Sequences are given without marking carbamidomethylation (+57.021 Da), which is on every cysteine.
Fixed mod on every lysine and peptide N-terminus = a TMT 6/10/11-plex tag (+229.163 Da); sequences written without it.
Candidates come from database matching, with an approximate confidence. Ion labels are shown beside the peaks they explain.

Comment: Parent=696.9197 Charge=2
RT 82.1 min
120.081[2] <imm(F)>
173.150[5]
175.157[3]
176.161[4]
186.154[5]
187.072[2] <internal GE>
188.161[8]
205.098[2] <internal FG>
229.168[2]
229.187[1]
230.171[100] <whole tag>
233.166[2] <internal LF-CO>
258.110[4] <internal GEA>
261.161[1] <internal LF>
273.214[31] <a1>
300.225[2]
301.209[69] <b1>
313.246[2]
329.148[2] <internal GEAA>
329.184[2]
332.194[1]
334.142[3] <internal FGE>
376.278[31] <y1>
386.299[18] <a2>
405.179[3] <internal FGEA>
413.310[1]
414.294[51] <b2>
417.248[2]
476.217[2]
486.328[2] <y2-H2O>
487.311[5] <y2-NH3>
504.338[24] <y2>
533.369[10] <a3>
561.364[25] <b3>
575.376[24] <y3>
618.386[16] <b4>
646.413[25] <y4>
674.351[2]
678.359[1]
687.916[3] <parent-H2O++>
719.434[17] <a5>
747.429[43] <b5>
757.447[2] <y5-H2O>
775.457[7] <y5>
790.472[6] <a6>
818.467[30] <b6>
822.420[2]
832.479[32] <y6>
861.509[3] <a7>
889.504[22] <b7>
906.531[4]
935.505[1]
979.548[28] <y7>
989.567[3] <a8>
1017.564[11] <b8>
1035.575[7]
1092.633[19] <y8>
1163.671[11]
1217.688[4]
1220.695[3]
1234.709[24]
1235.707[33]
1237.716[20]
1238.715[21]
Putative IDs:
  ALFGEAAQK	99%
Molecular formula: C58[13C]8H107N13[15N]2O17
Precursor error: +5.0 ppm
Explained intensity: 80%
Measured neutral mass: 1391.825 Da
Stretches of unproven order: none

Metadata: Sample organism: Desulfitobacterium hafniense DCB-2. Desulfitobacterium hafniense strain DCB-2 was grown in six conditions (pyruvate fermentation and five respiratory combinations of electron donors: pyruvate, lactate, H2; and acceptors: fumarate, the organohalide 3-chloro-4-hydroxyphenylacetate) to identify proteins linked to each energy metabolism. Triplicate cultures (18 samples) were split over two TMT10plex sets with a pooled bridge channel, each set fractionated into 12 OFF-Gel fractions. Experimental condition: strain: DCB-2; material: cells; extract: OFF-Gel peptide fraction; fraction: 06. The enzyme used for digestion was trypsin. The fragmentation method was HCD, and the measurements were made on Orbitrap Fusion Lumos.